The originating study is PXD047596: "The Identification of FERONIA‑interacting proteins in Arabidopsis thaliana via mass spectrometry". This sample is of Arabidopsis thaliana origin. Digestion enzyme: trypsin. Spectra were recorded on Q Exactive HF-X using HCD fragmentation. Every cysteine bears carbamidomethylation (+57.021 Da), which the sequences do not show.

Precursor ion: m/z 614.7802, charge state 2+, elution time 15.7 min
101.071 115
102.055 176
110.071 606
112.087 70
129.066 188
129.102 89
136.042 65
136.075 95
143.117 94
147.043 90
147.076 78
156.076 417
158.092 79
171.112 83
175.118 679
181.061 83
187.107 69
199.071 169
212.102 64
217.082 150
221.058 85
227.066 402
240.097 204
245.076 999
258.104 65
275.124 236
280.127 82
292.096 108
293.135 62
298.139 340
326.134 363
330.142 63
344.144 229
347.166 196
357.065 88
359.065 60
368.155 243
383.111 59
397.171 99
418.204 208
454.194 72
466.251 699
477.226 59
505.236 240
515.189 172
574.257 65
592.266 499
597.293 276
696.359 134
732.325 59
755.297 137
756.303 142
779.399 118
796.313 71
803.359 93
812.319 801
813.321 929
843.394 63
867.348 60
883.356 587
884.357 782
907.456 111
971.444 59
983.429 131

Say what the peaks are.
immonium Q 101.071 | a(1) 102.055 | immonium H 110.071 | immonium R-NH3 112.087 | y(1)-NH3 158.092 | y(1) 175.118 | b(2)-H2O 240.097 | b(3)-H2O 368.155 | y(4) 466.251 | b(4)-H2O 515.189 | y(5) 597.293 | y(6) 696.359 | y(7)-CH4SO 779.399 | y(7) 843.394 | y(8)-CH4SO 907.456 | y(8) 971.444

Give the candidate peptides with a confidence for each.
EQQM(ox)VMPGHR
How sure: 0.99

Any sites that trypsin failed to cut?
Zero.